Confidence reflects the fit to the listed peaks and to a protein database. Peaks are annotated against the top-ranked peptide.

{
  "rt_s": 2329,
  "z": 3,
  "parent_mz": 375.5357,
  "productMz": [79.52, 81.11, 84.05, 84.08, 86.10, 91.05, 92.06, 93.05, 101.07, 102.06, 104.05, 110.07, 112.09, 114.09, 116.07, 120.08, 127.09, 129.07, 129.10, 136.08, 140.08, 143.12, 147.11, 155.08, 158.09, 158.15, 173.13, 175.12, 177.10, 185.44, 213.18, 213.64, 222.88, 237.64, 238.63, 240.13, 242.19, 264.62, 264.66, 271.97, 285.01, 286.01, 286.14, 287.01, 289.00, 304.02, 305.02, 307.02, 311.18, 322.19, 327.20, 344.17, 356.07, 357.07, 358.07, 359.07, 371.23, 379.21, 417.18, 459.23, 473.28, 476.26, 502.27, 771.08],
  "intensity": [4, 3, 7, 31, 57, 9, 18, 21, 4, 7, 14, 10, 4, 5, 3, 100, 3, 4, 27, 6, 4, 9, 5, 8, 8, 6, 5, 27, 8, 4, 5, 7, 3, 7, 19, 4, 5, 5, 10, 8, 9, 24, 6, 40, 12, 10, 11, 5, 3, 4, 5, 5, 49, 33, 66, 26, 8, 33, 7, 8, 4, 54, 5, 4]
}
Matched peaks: y1 +R at 175.12; y2 +F at 322.19; y3 +G at 379.21; y4 +P at 476.26; y4++ at 238.63; b2 +LK at 242.19; b3 +E at 371.23; b4 +M at 502.27; y1-NH3 at 158.09; y4-NH3 at 459.23; immonium E-H2O at 84.05; immonium K-NH3 at 84.08; immonium L/I at 86.10; immonium E at 102.06; immonium M at 104.05; immonium R-NH3 at 112.09; immonium F at 120.08
Call: LKEMFPGFR
ID confidence: 99%
PTMs: none | Molecular formula: C53H81N13O12S | Calculated monoisotopic mass: 1123.5848 Da | Precursor mass error: +0.4 ppm | Intensity explained: 42% | Cleavages seen: 7 of 8 | From protein: Sorting nexin-16 (Snx16, Q8C080) | Location: 155-163 | Organism: Mus musculus | Observed mass: 1123.585 Da

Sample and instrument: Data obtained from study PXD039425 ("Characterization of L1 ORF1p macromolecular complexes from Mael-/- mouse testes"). The sample is from Mus musculus. The sample: strain: C57BL/6; material: testis extract; genotype: Mael knockout; time: 3 months of age; treatment: anti-ORF1p immunoprecipitation; rnase treatment: RNase A, T1 and I. The enzyme used for digestion was trypsin. Data were collected with HCD fragmentation on Q Exactive.